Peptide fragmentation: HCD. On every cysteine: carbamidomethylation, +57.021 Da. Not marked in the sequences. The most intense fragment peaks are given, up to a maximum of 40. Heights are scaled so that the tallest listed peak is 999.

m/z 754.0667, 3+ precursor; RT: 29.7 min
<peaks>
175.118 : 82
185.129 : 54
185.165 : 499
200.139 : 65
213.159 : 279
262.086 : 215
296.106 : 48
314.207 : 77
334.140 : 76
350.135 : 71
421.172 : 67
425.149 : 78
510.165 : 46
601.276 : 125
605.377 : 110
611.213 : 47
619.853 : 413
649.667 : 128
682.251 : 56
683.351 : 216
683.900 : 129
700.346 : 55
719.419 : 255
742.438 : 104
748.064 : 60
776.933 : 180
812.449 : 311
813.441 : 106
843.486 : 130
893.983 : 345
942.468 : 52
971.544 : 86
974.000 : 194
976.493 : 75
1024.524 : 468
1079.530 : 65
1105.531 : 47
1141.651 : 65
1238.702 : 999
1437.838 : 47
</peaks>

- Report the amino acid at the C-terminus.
  R = arginine.

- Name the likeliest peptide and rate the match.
  1) VITCYADAKPGLQTHGFIIR (99%)

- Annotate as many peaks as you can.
    175.118 y1
  185.165 a2
  200.139 int(AK)
  213.159 b2
  262.086 int(TC)
  314.207 b3
  350.135 int(YAD)
  421.172 int(YADA)
  425.149 int(TCY)
  510.165 int(CYAD)
  605.377 y5
  619.853 y11^2
  649.667 y17^3
  683.351 y18^3
  683.900 y12^2
  700.346 b13-H2O^2
  719.419 y13^2
  742.438 y6
  748.064 prec-H2O^3
  776.933 y14^2
  812.449 y15^2
  843.486 y7
  893.983 y16^2
  971.544 y8
  974.000 y17^2
  1024.524 y18^2
  1141.651 y10
  1238.702 y11
  1437.838 y13